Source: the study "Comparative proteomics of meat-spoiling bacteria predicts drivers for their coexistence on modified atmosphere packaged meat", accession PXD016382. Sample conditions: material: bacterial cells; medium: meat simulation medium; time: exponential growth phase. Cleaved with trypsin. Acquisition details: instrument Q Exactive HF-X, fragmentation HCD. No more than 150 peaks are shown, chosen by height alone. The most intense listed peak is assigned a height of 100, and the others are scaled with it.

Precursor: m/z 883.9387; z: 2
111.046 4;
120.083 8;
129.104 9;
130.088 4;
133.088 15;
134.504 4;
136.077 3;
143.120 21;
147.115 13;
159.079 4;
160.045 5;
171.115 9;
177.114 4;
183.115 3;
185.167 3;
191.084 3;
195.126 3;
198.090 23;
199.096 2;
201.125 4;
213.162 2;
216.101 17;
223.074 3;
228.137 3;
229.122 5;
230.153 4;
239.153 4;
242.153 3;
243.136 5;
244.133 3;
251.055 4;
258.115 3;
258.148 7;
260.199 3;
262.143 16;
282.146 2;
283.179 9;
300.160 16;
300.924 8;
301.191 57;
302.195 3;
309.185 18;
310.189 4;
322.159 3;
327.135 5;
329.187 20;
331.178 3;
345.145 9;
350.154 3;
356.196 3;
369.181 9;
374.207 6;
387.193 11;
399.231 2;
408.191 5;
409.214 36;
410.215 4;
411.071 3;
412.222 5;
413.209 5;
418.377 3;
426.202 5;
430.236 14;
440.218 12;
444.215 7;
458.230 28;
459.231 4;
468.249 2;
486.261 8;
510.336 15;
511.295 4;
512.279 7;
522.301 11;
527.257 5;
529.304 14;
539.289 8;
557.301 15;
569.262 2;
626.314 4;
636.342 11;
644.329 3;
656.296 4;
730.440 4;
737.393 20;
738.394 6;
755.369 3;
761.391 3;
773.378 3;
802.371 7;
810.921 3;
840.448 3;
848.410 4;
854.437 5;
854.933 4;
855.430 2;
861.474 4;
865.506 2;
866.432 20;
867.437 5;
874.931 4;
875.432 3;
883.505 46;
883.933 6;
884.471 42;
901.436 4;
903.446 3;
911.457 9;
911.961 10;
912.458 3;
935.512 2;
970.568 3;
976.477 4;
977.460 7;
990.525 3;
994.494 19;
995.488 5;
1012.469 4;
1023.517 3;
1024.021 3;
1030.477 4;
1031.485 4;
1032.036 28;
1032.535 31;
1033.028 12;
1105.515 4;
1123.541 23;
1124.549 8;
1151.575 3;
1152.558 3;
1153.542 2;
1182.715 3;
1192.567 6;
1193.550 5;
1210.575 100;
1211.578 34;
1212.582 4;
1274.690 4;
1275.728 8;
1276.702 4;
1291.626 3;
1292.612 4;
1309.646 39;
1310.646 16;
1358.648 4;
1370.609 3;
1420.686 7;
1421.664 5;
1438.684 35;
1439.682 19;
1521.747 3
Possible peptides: {"ASGIEVSEQETNIFDK": "very high"}
Molecular formula: C75H119N19O30
Theoretical neutral mass: 1765.8370 Da
Error: +14.6 ppm
Backbone bonds with an ion: 15 of 15
Organism: Carnobacterium divergens
Stretches of unproven order: none
Fragment assignments:
imm(F)	120.083
y1-H2O+	129.104
y1-NH3+	130.088
internal-GI-CO	143.120
y1+	147.115
b2+	159.079
internal-GI	171.115
b3-H2O+	198.090
b3-H2O+ 13C	199.096
internal-EV-CO	201.125
b3+	216.101
internal-NI	228.137
internal-EV	229.122
internal-IE	243.136
y2-H2O+	244.133
internal-SGI	258.148
y2+	262.143
internal-GIE-H2O	282.146
internal-GIE	300.160
a4+	301.191
a4+ 13C	302.195
internal-SEQ-H2O	327.135
b4+	329.187
internal-SEQ	345.145
internal-SGIE	387.193
internal-GIEV	399.231
y3+	409.214
y3+ 13C	410.215
a5+	430.236
b5-H2O+	440.218
internal-VSEQ	444.215
b5+	458.230
b5+ 13C	459.231
y4+	522.301
a6+	529.304
b6-H2O+	539.289
b6+	557.301
b7-H2O+	626.314
y5+	636.342
b7+	644.329
y6+	737.393
y6+ 13C	738.394
b8-H2O+	755.369
b8+	773.378
y15++	848.410
y7+	866.432
y7+ 13C	867.437
precursor-H2O++	874.931
precursor-H2O++ 13C	875.432
precursor++	883.933
b9+	901.436
y8-H2O+	976.477
y8-NH3+	977.460
y8+	994.494
b10-H2O+	1012.469
b10+	1030.477
b10+ 13C	1031.485
y9+	1123.541
y9+ 13C	1124.549
y10-H2O+	1192.567
y10-NH3+	1193.550
y10+	1210.575
y10+ 13C	1211.578
y10+ 13C2	1212.582
y11-H2O+	1291.626
y11-NH3+	1292.612
y11+	1309.646
y11+ 13C	1310.646
b13+	1358.648
y12-H2O+	1420.686
y12-NH3+	1421.664
y12+	1438.684
y12+ 13C	1439.682